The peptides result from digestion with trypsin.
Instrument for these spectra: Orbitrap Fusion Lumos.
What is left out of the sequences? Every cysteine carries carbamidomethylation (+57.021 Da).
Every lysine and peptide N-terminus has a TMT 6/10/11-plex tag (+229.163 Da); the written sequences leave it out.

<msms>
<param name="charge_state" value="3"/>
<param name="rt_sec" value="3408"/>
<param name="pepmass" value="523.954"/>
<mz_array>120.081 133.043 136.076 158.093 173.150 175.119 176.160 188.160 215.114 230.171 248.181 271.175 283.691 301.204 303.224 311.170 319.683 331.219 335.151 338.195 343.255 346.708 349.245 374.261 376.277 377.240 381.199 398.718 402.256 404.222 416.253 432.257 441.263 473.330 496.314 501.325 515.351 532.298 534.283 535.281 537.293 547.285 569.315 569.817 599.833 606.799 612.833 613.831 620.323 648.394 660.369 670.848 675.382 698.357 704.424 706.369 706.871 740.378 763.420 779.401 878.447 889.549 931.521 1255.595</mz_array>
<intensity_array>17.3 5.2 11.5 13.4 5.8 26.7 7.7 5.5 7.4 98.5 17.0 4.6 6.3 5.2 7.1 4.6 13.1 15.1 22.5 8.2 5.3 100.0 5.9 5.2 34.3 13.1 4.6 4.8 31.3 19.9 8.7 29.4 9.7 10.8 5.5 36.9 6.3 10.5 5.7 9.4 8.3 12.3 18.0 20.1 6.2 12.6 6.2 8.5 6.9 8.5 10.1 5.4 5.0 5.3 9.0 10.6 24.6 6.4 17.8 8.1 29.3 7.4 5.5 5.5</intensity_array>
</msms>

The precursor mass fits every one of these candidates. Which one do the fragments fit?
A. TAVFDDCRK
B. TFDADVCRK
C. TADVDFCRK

Answer: A
b and y ions matched: 10 for A, 5 for B and 6 for C.

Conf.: 99%
Matched peaks:
imm(F): 120.081
imm(C(cam)): 133.043
intact tag: 230.171
a1+: 303.224
b1+: 331.219
y3-NH3++: 338.195
y3++: 346.708
a2+: 374.261
y1+: 376.277
b2+: 402.256
y4++: 404.222
a3+: 473.330
b3+: 501.325
y2-NH3+: 515.351
y8++: 620.323
b4+: 648.394
y3-NH3+: 675.382
b5+: 763.420
b6+: 878.447